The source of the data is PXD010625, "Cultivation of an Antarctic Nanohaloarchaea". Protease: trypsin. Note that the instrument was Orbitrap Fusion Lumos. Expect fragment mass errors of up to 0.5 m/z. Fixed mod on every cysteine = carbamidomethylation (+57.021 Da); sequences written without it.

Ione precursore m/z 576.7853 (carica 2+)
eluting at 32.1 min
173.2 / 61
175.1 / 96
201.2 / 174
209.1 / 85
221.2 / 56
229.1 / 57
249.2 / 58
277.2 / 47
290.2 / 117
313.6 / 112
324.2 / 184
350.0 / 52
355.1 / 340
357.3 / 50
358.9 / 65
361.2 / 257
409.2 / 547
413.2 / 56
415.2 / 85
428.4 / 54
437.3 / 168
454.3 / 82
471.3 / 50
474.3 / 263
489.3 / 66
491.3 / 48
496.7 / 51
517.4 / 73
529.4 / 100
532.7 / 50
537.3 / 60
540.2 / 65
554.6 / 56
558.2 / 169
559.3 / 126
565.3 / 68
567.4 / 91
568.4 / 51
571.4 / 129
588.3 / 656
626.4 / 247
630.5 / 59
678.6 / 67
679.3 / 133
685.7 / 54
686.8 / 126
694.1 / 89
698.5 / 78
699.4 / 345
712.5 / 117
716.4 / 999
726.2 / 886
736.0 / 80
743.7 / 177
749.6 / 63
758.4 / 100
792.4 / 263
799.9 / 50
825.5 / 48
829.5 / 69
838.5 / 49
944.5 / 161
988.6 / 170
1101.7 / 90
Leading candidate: [-17.0265]-QPDIQNLADR
Certainty: firm, 99%
Modifications: cyclisation to pyroglutamate on the N-terminus
Molecular formula: C48H77N15O18
Calculated mass: 1151.5571 Da
Intensity explained: 51%
Backbone bonds with an ion: 8 of 9
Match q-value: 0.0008
Residues whose order the peaks leave open: Q1-P2
Assigned peaks:
716.4 → y6
588.3 → y5
409.2 → a4
699.4 → y6-NH3
474.3 → y4
792.4 → b7
361.2 → y3
324.2 → b3
437.3 → b4
944.5 → y8
679.3 → b6
571.4 → y5-NH3
290.2 → y2
175.1 → y1
209.1 → b2
415.2 → y7 2+
698.5 → y6-H2O
829.5 → y7
565.3 → b5
358.9 → y6 2+
537.3 → a5